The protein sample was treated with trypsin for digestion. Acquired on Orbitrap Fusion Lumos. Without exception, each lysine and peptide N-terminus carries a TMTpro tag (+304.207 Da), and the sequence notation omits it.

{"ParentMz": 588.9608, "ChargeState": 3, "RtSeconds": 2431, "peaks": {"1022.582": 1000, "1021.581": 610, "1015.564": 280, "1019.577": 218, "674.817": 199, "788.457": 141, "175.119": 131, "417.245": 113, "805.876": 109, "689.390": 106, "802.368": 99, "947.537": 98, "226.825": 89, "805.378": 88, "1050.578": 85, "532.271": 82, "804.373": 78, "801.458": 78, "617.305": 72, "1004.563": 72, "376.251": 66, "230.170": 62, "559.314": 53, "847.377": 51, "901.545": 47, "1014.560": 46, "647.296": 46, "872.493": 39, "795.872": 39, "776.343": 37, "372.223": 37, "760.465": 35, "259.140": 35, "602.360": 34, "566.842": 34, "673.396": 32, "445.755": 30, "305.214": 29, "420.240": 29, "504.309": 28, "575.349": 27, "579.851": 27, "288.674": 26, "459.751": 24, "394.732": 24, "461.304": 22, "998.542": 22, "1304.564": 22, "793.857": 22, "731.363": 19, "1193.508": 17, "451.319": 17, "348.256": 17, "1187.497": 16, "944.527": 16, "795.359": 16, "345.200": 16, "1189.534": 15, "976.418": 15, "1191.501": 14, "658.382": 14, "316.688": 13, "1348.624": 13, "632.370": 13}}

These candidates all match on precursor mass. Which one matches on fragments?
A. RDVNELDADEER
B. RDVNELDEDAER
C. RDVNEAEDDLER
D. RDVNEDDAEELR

Answer: C

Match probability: 99%
Assigned peaks: 674.817 b9²⁺, 175.119 y1, 417.245 y3, 532.271 y4, 617.305 b8²⁺, 559.314 b2-NH3, 847.377 y7, 647.296 y5, 795.872 b11²⁺, 776.343 y6, 305.214 intact tag, 288.674 b2²⁺, 459.751 b5²⁺, 1304.564 y11, 731.363 b10²⁺, 1189.534 y10, 976.418 y8, 658.382 b3-NH3, 1348.624 b9
Likely interfering peptide: AQAGGVLTR (2+, m/z 588.85): 504.309 b2, 575.349 b3, 602.360 y6, 632.370 b4, 673.396 y7, 689.390 b5, 788.457 b6, 801.458 y8, 901.545 b7